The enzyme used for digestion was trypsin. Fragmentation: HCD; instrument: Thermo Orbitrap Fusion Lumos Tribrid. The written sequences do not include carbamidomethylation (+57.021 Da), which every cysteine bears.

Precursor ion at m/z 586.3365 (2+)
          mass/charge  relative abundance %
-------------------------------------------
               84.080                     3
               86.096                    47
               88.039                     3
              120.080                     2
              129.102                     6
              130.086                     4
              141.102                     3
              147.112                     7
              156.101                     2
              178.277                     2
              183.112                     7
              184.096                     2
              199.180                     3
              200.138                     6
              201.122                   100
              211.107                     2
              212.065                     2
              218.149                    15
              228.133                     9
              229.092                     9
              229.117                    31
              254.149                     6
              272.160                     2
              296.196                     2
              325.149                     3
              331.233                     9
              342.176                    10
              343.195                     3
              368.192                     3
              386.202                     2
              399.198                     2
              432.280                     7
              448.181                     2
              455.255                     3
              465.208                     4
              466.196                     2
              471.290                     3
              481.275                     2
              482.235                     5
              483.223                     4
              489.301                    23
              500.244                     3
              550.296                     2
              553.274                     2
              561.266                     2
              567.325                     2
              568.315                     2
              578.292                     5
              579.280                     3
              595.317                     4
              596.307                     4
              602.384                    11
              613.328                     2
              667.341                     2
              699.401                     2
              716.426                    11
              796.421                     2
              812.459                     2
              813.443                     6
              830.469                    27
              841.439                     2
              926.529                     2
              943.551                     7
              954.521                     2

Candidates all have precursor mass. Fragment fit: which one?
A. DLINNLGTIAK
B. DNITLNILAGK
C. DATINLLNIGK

A
The b and y ions that match come to 12 for A, 1 for B and 1 for C.

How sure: 99%
Peak labels:
84.080 → immonium K-NH3
86.096 → immonium L/I
88.039 → a1
129.102 → y1-H2O
130.086 → y1-NH3
147.112 → y1
200.138 → y2-H2O
201.122 → a2
211.107 → b2-H2O
218.149 → y2
228.133 → int. IN
229.092 → int. NN
229.117 → b2
254.149 → int. LGT-H2O
272.160 → int. LGT
331.233 → y3
342.176 → int. INN
343.195 → int. GTIA
386.202 → int. NLGT
399.198 → int. NNLG
432.280 → y4
471.290 → y5-H2O
489.301 → y5
602.384 → y6
699.401 → y7-NH3
716.426 → y7
812.459 → y8-H2O
813.443 → y8-NH3
830.469 → y8
841.439 → b8
926.529 → y9-NH3
943.551 → y9
954.521 → b9